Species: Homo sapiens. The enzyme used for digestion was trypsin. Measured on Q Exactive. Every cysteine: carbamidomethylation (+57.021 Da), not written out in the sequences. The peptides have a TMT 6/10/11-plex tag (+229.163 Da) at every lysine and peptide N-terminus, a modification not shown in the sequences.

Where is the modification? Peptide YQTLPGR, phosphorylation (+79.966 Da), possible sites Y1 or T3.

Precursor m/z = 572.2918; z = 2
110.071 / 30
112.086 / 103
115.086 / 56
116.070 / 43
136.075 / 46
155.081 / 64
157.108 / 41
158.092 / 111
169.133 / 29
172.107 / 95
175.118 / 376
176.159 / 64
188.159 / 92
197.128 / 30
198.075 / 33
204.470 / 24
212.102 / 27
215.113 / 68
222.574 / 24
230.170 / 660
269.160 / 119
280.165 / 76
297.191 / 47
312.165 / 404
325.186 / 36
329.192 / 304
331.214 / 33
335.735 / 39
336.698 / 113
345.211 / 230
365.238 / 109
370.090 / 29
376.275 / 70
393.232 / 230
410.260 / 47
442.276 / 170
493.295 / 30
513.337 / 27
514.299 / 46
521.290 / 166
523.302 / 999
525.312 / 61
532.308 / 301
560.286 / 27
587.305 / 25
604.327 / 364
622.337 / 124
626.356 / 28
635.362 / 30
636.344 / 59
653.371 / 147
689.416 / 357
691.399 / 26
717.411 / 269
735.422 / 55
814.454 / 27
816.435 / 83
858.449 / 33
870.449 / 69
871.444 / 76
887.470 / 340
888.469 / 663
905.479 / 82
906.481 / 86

b1 at 393.232 and b2 at 521.290: consistent with T3, not with Y1. Modified at T3: YQT[+79.9663]LPGR.

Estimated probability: 99%
Labelled peaks:
imm R-NH3 112.086
imm Y 136.075
internal PG 155.081
y1-H2O 157.108
y1-NH3 158.092
y1 175.118
y2-NH3 215.113
whole tag 230.170
y3-NH3 312.165
y3 329.192
a1 365.238
b1 393.232
y4 442.276
a2 493.295
b2 521.290
p-H3PO4 2+ 523.302
y5-H3PO4 525.312
b3-H3PO4 604.327
y6-H3PO4 653.371
b4-H3PO4 717.411